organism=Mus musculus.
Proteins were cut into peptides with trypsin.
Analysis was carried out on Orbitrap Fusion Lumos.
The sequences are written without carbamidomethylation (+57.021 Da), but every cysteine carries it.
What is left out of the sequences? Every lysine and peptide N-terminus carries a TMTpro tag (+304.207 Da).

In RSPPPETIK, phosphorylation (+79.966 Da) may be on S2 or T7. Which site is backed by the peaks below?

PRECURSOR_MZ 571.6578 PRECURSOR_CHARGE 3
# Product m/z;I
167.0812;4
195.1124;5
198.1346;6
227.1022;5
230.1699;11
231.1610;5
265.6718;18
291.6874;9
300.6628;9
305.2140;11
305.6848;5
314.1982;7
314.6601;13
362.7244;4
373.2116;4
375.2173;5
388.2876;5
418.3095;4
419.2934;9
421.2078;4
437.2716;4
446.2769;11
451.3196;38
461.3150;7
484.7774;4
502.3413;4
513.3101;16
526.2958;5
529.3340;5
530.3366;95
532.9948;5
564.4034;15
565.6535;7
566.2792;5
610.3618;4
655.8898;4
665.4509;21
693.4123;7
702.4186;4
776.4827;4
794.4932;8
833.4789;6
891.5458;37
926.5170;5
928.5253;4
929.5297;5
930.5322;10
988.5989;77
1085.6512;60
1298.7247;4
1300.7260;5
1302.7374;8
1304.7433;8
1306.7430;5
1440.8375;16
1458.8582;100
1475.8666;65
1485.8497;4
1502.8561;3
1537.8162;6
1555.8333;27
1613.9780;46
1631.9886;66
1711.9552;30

There is a fit between y5 at 891.5458, y6 at 988.5989 and y7 at 1085.6512 and S2, and none between y5 at 891.5458, y6 at 988.5989 and y7 at 1085.6512 and T7. Result: site S2, RS(+79.97)PPPETIK.

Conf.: near certain
Identified fragments:
mz,ion
451.3196,y1 +K
564.4034,y2 +I
665.4509,y3 +T
794.4932,y4 +E
891.5458,y5 +P
446.2769,y5^2+
988.5989,y6 +P
1085.6512,y7 +P
461.3150,b1 +R
231.1610,b1^2+
314.6601,b2^2+ +S(+79.97)
776.4827,y4-18
437.2716,y5-18^2+
530.3366,b2-98
265.6718,b2-98^2+
314.1982,b3-98^2+
362.7244,b4-98^2+
526.2958,b7-98^2+
566.2792,b7-18^2+
565.6535,precursor-18^3+
195.1124,int(PP)
227.1022,int(PE)
421.2078,int(PPPE)
305.2140,cleaved tag